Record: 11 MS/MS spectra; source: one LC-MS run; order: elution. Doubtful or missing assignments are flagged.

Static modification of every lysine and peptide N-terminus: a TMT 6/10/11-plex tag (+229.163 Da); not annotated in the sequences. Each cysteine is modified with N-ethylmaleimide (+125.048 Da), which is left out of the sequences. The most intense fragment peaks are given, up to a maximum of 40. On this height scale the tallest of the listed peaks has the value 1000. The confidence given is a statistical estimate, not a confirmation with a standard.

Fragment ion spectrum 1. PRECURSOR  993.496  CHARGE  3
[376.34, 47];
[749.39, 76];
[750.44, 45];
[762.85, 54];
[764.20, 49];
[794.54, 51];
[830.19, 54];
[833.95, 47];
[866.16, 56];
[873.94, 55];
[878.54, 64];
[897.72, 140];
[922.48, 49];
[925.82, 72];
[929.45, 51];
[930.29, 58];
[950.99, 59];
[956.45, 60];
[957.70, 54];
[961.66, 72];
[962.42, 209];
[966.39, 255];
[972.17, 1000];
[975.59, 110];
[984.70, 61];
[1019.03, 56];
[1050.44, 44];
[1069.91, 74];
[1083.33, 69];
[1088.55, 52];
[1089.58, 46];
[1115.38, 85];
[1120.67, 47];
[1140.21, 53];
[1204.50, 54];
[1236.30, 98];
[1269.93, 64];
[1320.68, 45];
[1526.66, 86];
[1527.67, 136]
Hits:
1. CRPSLPSESM[+15.9949]EAAQELENQMK selected as M+1 (confidence 65%)
2. CRP[+15.9949]SLPSESMEAAQELENQMK selected as M+1 (confidence 5%)
3. CRPSLP[+15.9949]SESMEAAQELENQMK selected as M+1 (confidence 5%)
4. other (confidence 25%)
The fragments leave the site open.
Neutral mass: 2977.466 Da (M+1 peak)
What each peak is, assuming the first:
  376.34 y1
  749.39 y4
  750.44 y4 isotope
  794.54 b11(2+)
  830.19 b12(2+)
  833.95 y12(2+)
  878.54 y5
  929.45 b14(2+)
  1050.44 b16(2+)
  1115.38 b17(2+)
  1120.67 y7
  1236.30 b19(2+)

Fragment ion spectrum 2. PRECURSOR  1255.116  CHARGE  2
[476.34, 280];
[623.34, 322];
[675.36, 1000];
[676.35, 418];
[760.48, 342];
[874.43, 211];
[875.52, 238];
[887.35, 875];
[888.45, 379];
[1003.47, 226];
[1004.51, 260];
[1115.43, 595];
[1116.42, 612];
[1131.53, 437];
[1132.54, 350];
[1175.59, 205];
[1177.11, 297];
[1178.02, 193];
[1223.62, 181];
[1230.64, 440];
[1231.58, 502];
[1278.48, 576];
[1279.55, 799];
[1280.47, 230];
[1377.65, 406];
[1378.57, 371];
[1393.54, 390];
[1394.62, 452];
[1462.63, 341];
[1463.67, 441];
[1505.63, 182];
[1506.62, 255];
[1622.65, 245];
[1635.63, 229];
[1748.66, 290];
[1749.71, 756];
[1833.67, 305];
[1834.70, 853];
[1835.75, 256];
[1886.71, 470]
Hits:
1. FVFHNEQVYCPDCAK selected as M+1 (confidence 75%)
2. FVFHNEQ[+0.9840]VYCPDCAK (confidence 20%)
Either deamidation, or the instrument picked a heavier isotope.
Organism: Mus musculus
Neutral mass: 2508.217 Da (M+1 peak)
What each peak is, assuming the first:
  476.34 b2
  623.34 b3
  675.36 y3
  676.35 y3 isotope
  760.48 b4
  874.43 b5
  887.35 y5
  888.45 y5 isotope
  1003.47 b6
  1115.43 y6
  1131.53 b7
  1132.54 b7 isotope
  1230.64 b8
  1278.48 y7
  1377.65 y8
  1378.57 y8 isotope
  1393.54 b9
  1505.63 y9
  1748.66 y11
  1833.67 b12

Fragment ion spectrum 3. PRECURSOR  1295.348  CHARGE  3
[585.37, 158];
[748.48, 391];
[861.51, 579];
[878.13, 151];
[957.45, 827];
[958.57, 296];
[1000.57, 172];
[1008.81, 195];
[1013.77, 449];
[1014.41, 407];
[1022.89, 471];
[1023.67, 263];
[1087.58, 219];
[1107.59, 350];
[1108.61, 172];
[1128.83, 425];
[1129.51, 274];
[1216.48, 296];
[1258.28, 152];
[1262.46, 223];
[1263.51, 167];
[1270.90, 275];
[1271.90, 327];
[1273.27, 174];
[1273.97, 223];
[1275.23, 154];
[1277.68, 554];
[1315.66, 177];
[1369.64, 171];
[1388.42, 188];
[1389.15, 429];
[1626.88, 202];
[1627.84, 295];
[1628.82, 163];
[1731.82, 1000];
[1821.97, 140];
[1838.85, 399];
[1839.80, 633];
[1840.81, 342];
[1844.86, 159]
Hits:
1. KGDVVHCWYTGTLPDGTVFDTNIQTSSK selected as M+2 (confidence 60%)
2. other (confidence 40%)
Neutral mass: 3883.022 Da (M+2 peak)
What each peak is:
  957.45 b5
  958.57 b5 isotope
  1008.81 y24(3+)
  1022.89 b13(2+)
  1107.59 y8
  1108.61 y8 isotope
  1128.83 b15(2+)
  1369.64 y10
  1388.42 b20(2+)
  1626.88 y13
  1838.85 y15

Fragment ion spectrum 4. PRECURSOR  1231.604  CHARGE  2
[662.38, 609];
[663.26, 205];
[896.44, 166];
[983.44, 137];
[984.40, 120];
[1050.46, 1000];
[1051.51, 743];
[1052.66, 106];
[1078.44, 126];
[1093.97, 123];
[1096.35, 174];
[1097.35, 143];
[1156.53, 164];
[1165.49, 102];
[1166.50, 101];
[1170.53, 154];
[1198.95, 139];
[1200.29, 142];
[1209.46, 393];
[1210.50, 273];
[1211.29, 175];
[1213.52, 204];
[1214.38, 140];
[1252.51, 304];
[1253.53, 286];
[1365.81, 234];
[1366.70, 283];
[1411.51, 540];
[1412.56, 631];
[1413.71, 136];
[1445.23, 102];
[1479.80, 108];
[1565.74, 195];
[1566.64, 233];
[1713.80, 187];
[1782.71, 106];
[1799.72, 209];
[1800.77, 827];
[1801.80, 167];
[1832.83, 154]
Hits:
1. GEMDSFSLISDSAYVAQNAAR selected as M+1 (confidence 75%)
2. GEMDSFSLISDSAYVAQN[+0.9840]AAR (confidence 10%)
3. other (confidence 15%)
Either deamidation, or the instrument picked a heavier isotope.
Organism: Mus musculus
Neutral mass: 2461.193 Da (M+1 peak)
What each peak is, assuming the first:
  662.38 b4
  663.26 b4 isotope
  896.44 b6
  983.44 b7
  1050.46 y10
  1051.51 y10 isotope
  1078.44 b8-H2O
  1096.35 b8
  1097.35 b8 isotope
  1165.49 y11
  1209.46 b9
  1210.50 b9 isotope
  1252.51 y12
  1253.53 y12 isotope
  1365.81 y13
  1411.51 b11
  1565.74 y15
  1566.64 y15 isotope
  1782.71 y17-NH3
  1799.72 y17

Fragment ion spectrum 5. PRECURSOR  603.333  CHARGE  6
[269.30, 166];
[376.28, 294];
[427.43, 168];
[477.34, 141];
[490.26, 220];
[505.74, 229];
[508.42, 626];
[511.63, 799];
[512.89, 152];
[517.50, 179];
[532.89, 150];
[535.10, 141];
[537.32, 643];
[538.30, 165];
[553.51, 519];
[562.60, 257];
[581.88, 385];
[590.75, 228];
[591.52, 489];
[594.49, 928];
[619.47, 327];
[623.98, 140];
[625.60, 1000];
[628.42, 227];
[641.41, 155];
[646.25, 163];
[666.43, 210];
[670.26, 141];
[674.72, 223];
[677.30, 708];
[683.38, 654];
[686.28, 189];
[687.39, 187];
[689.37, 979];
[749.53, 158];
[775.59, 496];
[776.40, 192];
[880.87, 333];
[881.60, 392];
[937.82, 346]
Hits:
1. ICDFSNASKPQTIQESTGGIVEVLHK selected as M+1 (confidence 75%)
2. ICDFSN[+0.9840]ASKPQTIQESTGGIVEVLHK (confidence 5%)
3. other (confidence 20%)
Either deamidation, or the instrument picked a heavier isotope.
Organism: Mus musculus
Neutral mass: 3613.954 Da (M+1 peak)
What each peak is, assuming the first:
  376.28 y1
  477.34 y6(2+)
  562.60 y8(2+)
  641.41 y10(2+)
  686.28 b3
  689.37 y17(3+)
  749.53 y12(2+)
  775.59 b9(2+)

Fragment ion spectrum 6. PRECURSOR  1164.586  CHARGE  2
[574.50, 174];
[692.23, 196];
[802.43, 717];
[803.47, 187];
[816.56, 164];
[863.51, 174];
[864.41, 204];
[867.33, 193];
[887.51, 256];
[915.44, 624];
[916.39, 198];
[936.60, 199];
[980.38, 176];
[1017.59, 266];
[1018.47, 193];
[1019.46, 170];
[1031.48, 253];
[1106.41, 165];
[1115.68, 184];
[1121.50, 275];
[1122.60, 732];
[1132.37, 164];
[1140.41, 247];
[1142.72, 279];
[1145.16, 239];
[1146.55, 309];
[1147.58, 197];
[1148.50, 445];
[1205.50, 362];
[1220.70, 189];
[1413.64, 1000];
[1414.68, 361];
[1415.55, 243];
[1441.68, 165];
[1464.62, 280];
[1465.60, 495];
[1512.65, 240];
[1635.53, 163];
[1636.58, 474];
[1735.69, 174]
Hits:
1. YTVVGN[+0.9840]PYWMAPEMINGR (confidence 65%)
2. YTVVGNPYWMAPEMINGR selected as M+1 (confidence 10%)
3. other (confidence 25%)
Either deamidation, or the instrument picked a heavier isotope.
Neutral mass: 2327.157 Da
What each peak is, assuming the first:
  692.23 b4
  816.56 y7
  864.41 b6
  887.51 y8
  1106.41 b8-H2O
  1441.68 b10
  1464.62 y12
  1512.65 b11
  1636.58 y14
  1735.69 y15

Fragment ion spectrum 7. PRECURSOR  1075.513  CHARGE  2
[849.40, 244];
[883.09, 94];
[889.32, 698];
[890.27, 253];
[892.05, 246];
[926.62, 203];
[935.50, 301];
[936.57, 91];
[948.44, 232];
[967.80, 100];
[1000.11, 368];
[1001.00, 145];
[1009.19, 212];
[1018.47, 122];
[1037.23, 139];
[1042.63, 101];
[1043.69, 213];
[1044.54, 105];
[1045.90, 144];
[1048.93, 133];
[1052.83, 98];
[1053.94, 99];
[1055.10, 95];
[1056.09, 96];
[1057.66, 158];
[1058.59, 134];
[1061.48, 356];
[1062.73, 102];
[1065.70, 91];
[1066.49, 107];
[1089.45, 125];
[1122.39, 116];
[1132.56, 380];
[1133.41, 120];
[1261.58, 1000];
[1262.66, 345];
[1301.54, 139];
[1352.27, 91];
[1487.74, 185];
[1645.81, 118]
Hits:
1. IDFEDVIAEPEGTHSFD (confidence 99%)
Modifications: only the fixed ones
Molecular formula: C93[13C]4H141N20[15N]O34
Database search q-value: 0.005
Organism: Mus musculus
Neutral mass: 2149.011 Da
What each peak is:
  849.40 b5
  889.32 y8
  890.27 y8 isotope
  892.05 b14(2+)
  935.50 b15(2+)
  948.44 b6
  1009.19 b16(2+)
  1018.47 y9
  1061.48 b7
  1066.49 p-H2O(2+)
  1089.45 y10
  1132.56 b8
  1133.41 b8 isotope
  1261.58 b9
  1262.66 b9 isotope
  1301.54 y12
  1487.74 b11
  1645.81 b13

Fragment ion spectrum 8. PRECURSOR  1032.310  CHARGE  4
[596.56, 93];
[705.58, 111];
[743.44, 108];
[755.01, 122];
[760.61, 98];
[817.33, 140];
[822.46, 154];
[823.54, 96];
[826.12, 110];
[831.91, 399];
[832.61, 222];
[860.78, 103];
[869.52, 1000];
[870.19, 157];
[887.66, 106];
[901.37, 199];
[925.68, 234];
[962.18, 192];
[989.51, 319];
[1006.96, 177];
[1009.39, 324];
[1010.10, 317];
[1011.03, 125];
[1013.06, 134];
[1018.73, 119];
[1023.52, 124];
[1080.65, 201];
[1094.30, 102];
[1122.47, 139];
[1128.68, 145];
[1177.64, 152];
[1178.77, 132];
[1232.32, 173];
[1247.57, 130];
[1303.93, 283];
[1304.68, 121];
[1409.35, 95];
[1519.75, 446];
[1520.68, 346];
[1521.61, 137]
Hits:
1. GLKPVPDDEVIDLYGGTQHIPLYQMSGFYGK selected as M+1 (confidence 90%)
Modifications: only the fixed ones
Molecular formula: C182[13C]12H297N40[15N]3O53S
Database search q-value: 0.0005
Organism: Mus musculus
Neutral mass: 4125.211 Da (M+1 peak)
What each peak is:
  596.56 y3
  705.58 b9(2+)
  743.44 y4
  755.01 b10(2+)
  760.61 y11(2+)
  831.91 b19(3+)
  887.66 y6
  925.68 b13(2+) or a5
  1006.96 b14(2+)
  1018.73 y7
  1128.68 y8-H2O or b27(3+)
  1177.64 b28(3+)
  1247.57 b19(2+)
  1303.93 b20(2+)
  1519.75 y11
  1520.68 y11 isotope

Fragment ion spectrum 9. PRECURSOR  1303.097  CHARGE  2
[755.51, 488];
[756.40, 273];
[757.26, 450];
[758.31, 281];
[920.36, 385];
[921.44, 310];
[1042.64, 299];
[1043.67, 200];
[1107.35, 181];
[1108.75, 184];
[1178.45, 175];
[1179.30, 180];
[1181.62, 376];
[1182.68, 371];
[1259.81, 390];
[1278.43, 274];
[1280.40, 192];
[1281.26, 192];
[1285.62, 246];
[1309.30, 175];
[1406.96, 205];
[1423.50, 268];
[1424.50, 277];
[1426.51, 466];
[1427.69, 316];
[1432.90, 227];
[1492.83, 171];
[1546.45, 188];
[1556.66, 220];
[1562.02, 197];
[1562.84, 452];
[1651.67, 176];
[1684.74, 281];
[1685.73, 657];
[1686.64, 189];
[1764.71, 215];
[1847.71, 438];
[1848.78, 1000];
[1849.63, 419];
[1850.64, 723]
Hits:
1. ACLLPETVNMEEYPYDAEY selected as M+1 (confidence 85%)
2. ACLLPETVN[+0.9840]MEEYPYDAEY (confidence 5%)
Either deamidation, or the instrument picked a heavier isotope.
Modifications: only the fixed ones
Molecular formula: C114[13C]4H171N22[15N]O39S2
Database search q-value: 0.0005
Organism: Mus musculus
Neutral mass: 2604.179 Da (M+1 peak)
What each peak is, assuming the first:
  755.51 b4
  756.40 b4 isotope
  757.26 y6
  758.31 y6 isotope
  920.36 y7
  1178.45 y9
  1181.62 b8
  1423.50 y11
  1424.50 y11 isotope
  1684.74 b12
  1847.71 b13

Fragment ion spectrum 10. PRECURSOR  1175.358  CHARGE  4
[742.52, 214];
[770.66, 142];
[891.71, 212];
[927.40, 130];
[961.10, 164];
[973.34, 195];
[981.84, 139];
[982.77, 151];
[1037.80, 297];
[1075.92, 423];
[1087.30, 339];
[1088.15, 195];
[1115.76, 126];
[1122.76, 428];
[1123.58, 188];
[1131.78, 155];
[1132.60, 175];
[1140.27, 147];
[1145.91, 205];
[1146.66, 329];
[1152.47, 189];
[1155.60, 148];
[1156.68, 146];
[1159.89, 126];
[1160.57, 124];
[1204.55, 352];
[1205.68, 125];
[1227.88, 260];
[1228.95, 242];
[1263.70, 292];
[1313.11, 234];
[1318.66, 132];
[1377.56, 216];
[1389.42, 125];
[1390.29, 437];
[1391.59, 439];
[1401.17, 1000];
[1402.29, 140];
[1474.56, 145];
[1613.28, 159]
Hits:
1. KLYPSESYLQNYEVAYPDCSPVHLISEASLVDLNTR selected as M+1 (confidence 65%)
2. KLYPSESYLQNYEVAYPDCSPVHLISEASLVDLN[+0.9840]TR (confidence 20%)
Either deamidation, or the instrument picked a heavier isotope.
Organism: Mus musculus
Neutral mass: 4697.403 Da (M+1 peak)
What each peak is, assuming the first:
  770.66 b9(2+)
  891.71 b11(2+)
  1037.80 b13(2+)
  1087.30 b14(2+)
  1122.76 b15(2+)
  1145.91 y20(2+) or y29(3+)
  1204.55 y11
  1205.68 y11 isotope
  1227.88 y21(2+)
  1263.70 b7
  1313.11 y23(2+)
  1377.56 y24(2+)

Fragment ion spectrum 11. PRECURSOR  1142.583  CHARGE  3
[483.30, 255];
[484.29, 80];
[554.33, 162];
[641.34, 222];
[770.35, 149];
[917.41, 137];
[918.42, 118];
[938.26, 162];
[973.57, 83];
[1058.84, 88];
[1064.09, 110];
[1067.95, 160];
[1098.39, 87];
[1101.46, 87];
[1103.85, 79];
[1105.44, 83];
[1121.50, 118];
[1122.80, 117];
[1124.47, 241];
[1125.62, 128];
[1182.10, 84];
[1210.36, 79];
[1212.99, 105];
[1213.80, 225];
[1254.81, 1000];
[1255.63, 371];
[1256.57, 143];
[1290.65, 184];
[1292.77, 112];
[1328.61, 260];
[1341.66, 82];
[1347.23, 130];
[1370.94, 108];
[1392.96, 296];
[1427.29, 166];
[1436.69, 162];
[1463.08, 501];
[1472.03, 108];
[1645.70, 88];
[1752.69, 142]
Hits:
1. MTQLQGTMGLGNAIEYTIENIFESAPNPR selected as M+1 (confidence 85%)
2. other (confidence 15%)
Modifications: only the fixed ones
Molecular formula: C146[13C]4H239N38[15N]O48S2
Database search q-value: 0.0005
Organism: Mus musculus
Neutral mass: 3424.727 Da (M+1 peak)
What each peak is:
  483.30 y4
  484.29 y4 isotope
  554.33 y5
  641.34 y6
  770.35 y7
  917.41 y8
  973.57 y17-H2O(2+)
  1124.47 y20(2+)
  1210.36 y22-NH3(2+)
  1254.81 b21(2+)
  1290.65 b10
  1328.61 b22(2+)
  1392.96 b23(2+)
  1427.29 b24-H2O(2+)
  1436.69 b24(2+)
  1463.08 b25-H2O(2+)
  1472.03 b25(2+)
  1645.70 b14

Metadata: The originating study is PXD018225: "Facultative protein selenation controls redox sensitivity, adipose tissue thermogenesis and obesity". The sample was taken from Mus musculus. The study developed a mass spectrometric method to detect selenium incorporated into proteins in place of sulfur, focusing on thermogenic adipose tissue in mice. It examined facultative selenocysteine incorporation at cysteine sites such as UCP1 C253 and the effect of dietary selenium supplementation. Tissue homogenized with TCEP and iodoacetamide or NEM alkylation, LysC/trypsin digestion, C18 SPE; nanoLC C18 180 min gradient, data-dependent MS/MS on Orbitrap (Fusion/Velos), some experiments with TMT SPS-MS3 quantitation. Protease for the digest: trypsin. Fragmentation: CID; instrument: LTQ Orbitrap Velos. Fragment m/z values are accurate only to about 0.5.